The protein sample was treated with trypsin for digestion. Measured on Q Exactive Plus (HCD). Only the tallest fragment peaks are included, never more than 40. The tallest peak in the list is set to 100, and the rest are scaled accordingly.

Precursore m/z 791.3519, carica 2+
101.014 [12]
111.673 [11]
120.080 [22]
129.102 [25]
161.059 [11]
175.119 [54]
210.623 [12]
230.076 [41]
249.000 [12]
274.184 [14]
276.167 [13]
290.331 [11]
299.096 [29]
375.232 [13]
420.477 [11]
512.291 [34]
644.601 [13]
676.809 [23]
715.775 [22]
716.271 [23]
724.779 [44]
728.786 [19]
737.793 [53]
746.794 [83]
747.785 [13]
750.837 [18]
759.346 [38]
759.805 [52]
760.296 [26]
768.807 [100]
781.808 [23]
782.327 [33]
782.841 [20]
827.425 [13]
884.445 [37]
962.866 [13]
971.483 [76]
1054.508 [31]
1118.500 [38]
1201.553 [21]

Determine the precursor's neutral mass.
Mass (neutral) 1580.689 Da, computed as (m/z − 1.00728) × 2.

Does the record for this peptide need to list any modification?
Reportable modification: yes; oxidation on M5.

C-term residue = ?
R = arginine.

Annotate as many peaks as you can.
mz,ion
175.119,y1
274.184,y2
375.232,y3
512.291,y4
827.425,y7
884.445,y8
971.483,y9
1118.500,y10
676.809,y12(2+)
230.076,b2
299.096,b3-H2O
759.346,prec-CH4SO(2+)
782.327,prec-H2O(2+)
782.841,prec-NH3(2+)
120.080,Imm-F

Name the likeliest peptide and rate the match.
NDSFM[Oxidation]SGSLDHTVR (99%)

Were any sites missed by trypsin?
Zero.

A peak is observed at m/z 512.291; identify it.
That's y4 at m/z 512.291, in other words the last 4 residues (HTVR), charge 1+.